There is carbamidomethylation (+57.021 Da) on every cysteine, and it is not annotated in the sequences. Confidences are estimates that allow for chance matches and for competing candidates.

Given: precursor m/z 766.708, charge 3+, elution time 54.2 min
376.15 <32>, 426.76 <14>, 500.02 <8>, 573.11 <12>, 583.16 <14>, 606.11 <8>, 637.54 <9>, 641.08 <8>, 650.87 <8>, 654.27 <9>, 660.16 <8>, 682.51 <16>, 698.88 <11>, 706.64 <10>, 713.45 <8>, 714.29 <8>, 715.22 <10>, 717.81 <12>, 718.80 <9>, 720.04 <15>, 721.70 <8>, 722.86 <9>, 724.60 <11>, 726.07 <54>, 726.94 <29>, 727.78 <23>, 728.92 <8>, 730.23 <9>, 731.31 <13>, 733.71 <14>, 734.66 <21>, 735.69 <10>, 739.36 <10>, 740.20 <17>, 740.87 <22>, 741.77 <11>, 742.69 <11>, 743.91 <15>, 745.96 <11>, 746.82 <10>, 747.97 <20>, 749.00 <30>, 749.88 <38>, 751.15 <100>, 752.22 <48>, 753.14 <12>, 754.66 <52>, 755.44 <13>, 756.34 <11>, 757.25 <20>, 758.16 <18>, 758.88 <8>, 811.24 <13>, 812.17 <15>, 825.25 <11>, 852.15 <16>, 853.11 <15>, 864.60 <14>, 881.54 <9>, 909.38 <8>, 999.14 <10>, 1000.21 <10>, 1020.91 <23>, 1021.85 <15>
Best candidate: EKYDLTTGDYLFTPAGDVHR [99%]
Modifications: none
Chemical formula: C103H152N26O34
Matched intensity: 24%
Backbone bonds with an ion: 7 of 19
Order taken from the database: E1-K2, Y3-L5, T6-L11, G16-R20
Explained peaks: y7 (751.15), y7 13C (752.22), y7 2+ or b6 2+ (376.15), y18 2+ (1020.91), y8 (852.15), y5 (583.16), y15 2+ (825.25), y9 (999.14), y6 (654.27)

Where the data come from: The protein sample was treated with trypsin for digestion. Fragmentation was carried out by CID. MS2 resolution: low (0.5 m/z tolerance).